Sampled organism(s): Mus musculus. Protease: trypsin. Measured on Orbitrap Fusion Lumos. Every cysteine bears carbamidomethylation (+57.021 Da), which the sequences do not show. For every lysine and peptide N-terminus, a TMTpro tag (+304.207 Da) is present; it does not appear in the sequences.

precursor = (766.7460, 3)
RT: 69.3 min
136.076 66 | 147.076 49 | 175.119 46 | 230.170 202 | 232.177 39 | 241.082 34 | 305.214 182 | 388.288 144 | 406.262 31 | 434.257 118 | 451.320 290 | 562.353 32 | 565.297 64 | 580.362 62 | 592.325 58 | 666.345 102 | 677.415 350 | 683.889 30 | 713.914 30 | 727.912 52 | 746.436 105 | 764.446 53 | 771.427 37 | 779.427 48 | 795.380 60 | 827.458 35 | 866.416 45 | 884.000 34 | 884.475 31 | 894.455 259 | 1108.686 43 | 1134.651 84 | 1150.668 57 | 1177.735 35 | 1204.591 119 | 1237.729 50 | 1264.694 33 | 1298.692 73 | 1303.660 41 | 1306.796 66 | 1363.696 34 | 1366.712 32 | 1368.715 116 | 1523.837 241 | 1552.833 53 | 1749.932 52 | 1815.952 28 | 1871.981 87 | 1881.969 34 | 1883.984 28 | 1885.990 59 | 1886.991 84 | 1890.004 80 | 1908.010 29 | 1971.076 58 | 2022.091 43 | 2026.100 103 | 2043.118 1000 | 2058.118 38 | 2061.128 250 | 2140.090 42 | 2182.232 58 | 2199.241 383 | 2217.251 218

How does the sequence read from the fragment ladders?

At charge 3+, a precursor m/z of 766.7460 gives a neutral mass of 2297.216 Da.

y series, read from the C-terminus, starting from water plus a proton (19.018):
y1 451.320: +432.302 = K(+304.21)
y2 580.362: +129.042 = E
y3 677.415: +97.053 = P
From the end of the y ladder to the whole peptide (MH+): 1620.81 = residues left unassigned

The b ions, taken from the N-terminus, build up from a proton (1.007):
b1 434.257: +433.250 = E with the terminal +304.21
b2 565.297: +131.040 = M
b3 666.345: +101.048 = T
b4 779.427: +113.082 = L/I
b5 894.455: +115.028 = D

From b 894.455, y 677.415 and the neutral mass: 727.36 = residues left unassigned

These steps get as far as EMTLD<gap 727.36>PEK, leaving the gaps open. Leu and Ile weigh the same, so both are written L.

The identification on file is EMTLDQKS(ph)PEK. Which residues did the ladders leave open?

- QK(tmtpro)S(ph): calculated 727.359, observed 727.36
Its calculated mass is 2297.216 Da, and the precursor gives 2297.216.

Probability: 0.99
Fragment matches: 451.320 is y(1), 580.362 is y(2), 677.415 is y(3), 434.257 is b(1), 565.297 is b(2), 666.345 is b(3), 779.427 is b(4), 894.455 is b(5), 727.912 is b(7)^2+, 562.353 is y(2)-18, 746.436 is y(4)-98, 1306.796 is y(6)-98, 884.000 is y(10)-98^2+, 1523.837 is b(8)-98, 1749.932 is b(10)-98, 406.262 is a(1), 305.214 is tag ion